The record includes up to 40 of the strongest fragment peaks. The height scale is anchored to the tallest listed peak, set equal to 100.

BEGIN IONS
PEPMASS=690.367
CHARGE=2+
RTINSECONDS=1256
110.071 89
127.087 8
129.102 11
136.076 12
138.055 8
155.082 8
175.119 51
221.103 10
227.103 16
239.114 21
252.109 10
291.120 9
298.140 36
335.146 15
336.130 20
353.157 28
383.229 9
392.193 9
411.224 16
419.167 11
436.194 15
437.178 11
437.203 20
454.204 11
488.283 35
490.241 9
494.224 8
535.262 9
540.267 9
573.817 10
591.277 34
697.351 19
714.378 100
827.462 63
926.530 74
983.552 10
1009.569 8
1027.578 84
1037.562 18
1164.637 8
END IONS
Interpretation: TNHTVLPEALER
Estimated probability: 99%
Molecular formula: C59H98N18O20 | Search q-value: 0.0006 | Order not fixed by the main ion series: T1-N2, P7-E8, A9-E11
Annotation: 110.07 imm H, 175.12 y1, 221.10 HT-H2O internal, 227.10 PE internal, 239.11 HT internal, 252.11 NH internal, 298.14 PEA internal, 335.15 b3-H2O, 336.13 b3-NH3, 353.16 b3, 411.22 LPEA internal, 436.19 b4-H2O, 437.18 b4-NH3, 454.20 b4, 488.28 y4, 535.26 b5-H2O, 540.27 PEALE internal, 573.82 y10-H2O^2, 697.35 y6-NH3, 714.38 y6, 827.46 y7, 926.53 y8, 1009.57 y9-H2O, 1027.58 y9, 1164.64 y10

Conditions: Taxon: Scylla paramamosain. Label-free proteomics of mud crab gills to study responses to low (5 ppt) and high (33 ppt) salinity compared with 25 ppt control, after 6 hours and 10 days of exposure. Three individuals per group were sampled. For digestion, trypsin was used. How were the spectra acquired? On Orbitrap Fusion Lumos, using HCD.